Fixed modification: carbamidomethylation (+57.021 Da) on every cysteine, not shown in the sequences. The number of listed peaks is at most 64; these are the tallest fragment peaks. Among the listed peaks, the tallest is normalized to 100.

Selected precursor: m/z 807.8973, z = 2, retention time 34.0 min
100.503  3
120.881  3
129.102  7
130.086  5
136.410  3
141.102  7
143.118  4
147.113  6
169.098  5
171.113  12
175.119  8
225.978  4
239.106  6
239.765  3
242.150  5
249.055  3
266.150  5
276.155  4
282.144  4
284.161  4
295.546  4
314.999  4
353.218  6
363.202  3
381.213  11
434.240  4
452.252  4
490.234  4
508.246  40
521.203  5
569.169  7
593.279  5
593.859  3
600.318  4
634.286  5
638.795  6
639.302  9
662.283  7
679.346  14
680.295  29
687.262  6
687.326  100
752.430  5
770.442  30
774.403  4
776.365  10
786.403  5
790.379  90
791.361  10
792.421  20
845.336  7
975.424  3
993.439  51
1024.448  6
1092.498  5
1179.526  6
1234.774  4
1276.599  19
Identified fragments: 129.102: y1-18 | 130.086: y1-17 | 143.118: a2 | 147.113: y1 | 171.113: b2 | 242.150: b3 | 266.150: int(APP) | 276.155: y2 | 282.144: int(PPS) | 284.161: int(PSV) | 381.213: int(PPSV) | 593.279: y5 | 638.795: y12^2 | 639.302: y12^2 isotope | 687.326: y13^2 | 975.424: y9-18 | 993.439: y9 | 1092.498: y10 | 1179.526: y11 | 1276.599: y12
Peptide: VAAPPSVPTSDSTEEK - 0.99
Theoretical neutral mass: 1613.7784 Da | Precursor mass error: +1.0 ppm | Bond coverage: 9 of 15 | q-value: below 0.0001

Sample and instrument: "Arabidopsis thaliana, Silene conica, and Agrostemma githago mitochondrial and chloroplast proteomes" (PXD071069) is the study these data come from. The sample: organism: Arabidopsis thaliana; strain: Col-0; material: purified chloroplasts from rosette leaves; time: about 9 weeks after sowing; medium: potting mix, short day (10 h light); extract: PreOmics iST lysis, S-trap tryptic digest. Protein cleavage by trypsin. MS instrument: Q Exactive HF | fragmentation: HCD.